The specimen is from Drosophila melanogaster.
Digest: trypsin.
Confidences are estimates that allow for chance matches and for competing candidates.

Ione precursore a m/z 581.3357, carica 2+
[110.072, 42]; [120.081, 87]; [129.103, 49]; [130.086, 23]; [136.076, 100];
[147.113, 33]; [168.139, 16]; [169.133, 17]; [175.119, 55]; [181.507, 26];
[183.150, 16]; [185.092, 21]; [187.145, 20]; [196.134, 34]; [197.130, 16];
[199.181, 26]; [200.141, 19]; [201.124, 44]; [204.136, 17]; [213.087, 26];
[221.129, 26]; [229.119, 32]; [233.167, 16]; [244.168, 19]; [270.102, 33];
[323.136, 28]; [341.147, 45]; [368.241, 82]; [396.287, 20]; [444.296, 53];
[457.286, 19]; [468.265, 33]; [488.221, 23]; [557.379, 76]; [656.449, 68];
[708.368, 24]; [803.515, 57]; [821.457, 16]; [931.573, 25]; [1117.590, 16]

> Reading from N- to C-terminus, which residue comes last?
That is arginine (R).

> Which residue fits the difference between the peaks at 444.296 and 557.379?
The gap equals 113.083 and corresponds to leucine or isoleucine (L/I), which has a residue mass of 113.084.

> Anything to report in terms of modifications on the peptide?
No, there is none to report.

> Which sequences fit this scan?
1) ETQFVLGLVR: 99%

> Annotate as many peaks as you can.
- 120.081: imm. F
- 175.119: y1
- 213.087: b2-H2O
- 341.147: b3-H2O
- 444.296: y4
- 488.221: b4-H2O
- 557.379: y5
- 656.449: y6
- 803.515: y7
- 931.573: y8

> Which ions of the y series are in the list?
y1, y4, y5, y6, y7 and y8.

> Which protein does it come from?
SD04017p (Dmel\CG1902, Q7K1M4), residues 205 to 214.

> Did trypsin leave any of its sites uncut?
No.